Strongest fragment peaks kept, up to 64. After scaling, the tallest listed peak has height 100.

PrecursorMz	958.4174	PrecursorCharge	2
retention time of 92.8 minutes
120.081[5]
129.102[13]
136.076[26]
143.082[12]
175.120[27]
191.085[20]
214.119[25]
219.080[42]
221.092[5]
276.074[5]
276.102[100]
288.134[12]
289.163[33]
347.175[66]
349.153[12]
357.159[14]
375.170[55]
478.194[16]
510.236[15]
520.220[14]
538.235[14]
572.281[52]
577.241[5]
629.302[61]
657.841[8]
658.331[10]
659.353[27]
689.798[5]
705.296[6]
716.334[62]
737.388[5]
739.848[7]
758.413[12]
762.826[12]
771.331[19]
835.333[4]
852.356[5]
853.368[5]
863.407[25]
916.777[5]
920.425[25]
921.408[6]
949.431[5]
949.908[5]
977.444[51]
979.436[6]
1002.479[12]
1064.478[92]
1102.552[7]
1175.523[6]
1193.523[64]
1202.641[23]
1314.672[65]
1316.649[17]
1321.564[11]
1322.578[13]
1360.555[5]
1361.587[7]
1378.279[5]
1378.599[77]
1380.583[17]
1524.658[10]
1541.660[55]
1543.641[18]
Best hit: SMGVYGQESGGFSGPGENR
Posterior probability: 99%
Other possibilities: none
Monoisotopic mass: 1914.8166 Da
Precursor mass error: +1.9 ppm
Share of listed intensity explained: 75%
Backbone bonds with an ion: 14 of 18
Protein match: RNA-binding protein EWS (EWSR1, Q01844)
Protein's organism: Homo sapiens
Precursor neutral mass: 1914.820 Da
Order taken from the database: S1-M2, G6-Q7, P15-E17
Labelled peaks:
| m/z | ion |
|---|---|
| 175.120 | y1 |
| 289.163 | y2 |
| 572.281 | y5 |
| 629.302 | y6 |
| 716.334 | y7 |
| 863.407 | y8 |
| 920.425 | y9 |
| 977.444 | y10 |
| 1064.478 | y11 |
| 1193.523 | y12 |
| 1378.599 | y14 |
| 689.798 | y14^2 |
| 1541.660 | y15 |
| 771.331 | y15^2 |
| 219.080 | b2 |
| 276.102 | b3 |
| 375.170 | b4 |
| 538.235 | b5 |
| 852.356 | b8 |
| 1175.523 | y12-H2O |
| 1361.587 | y14-NH3 |
| 762.826 | y15-NH3^2 |
| 357.159 | b4-H2O |
| 520.220 | b5-H2O |
| 577.241 | b6-H2O |
| 705.296 | b7-H2O |
| 835.333 | b8-NH3 |
| 191.085 | a2 |
| 347.175 | a4 |
| 510.236 | a5 |
| 949.908 | prec-NH3^2 |
| 221.092 | int(YG) |
| 349.153 | int(YGQ) |
| 478.194 | int(YGQE) |
| 120.081 | immonium F |
| 136.076 | immonium Y |

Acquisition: Sample organism: Homo sapiens. Recorded for this sample: material: colorectal tissue, microdissected cells (FFPE); clinical group: adenoma. Fragmentation method: HCD.